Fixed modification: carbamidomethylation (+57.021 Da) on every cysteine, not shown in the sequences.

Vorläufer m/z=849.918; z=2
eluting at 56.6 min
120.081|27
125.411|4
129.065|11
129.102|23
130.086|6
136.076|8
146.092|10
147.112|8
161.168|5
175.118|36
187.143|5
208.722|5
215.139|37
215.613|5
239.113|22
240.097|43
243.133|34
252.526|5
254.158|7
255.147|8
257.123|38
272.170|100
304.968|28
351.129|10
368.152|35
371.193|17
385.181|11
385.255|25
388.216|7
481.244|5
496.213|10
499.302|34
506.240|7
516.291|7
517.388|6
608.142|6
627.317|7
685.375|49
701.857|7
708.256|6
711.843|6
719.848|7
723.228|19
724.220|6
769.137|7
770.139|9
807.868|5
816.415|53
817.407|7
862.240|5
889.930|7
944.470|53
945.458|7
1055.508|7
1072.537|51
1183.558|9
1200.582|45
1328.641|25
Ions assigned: 175.118 [y1 +R], 272.170 [y2 +P], 385.255 [y3 +L], 499.302 [y4 +N], 685.375 [y5 +W], 816.415 [y6 +M], 944.470 [y7 +Q], 1072.537 [y8 +Q], 1200.582 [y9 +Q], 1328.641 [y10 +Q], 243.133 [b2 +LE], 371.193 [b3 +Q], 627.317 [b5 +QQ], 255.147 [y2-NH3], 1055.508 [y8-NH3], 1183.558 [y9-NH3], 481.244 [b4-H2O], 215.139 [a2], 257.123 [int(QQ)], 385.181 [int(QQQ)]
Candidate: LEQQQQQMWNLPR
Confidence: very high
Modifications: none
Share of listed intensity explained: 61%
Bond coverage: 11 of 12
Protein match: ELL-associated factor 2 (Eaf2, Q91ZD6)
Location: 124-136
Measured neutral mass: 1697.821 Da

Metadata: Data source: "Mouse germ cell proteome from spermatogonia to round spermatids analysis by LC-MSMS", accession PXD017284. The sample material stems from Mus musculus. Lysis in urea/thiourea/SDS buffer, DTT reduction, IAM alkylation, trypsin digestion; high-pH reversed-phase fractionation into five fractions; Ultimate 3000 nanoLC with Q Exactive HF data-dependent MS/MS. Experimental condition: material: male germ cells; fraction: fraction 3. Protease: trypsin. Precursors were fragmented using HCD; instrument: Q Exactive HF.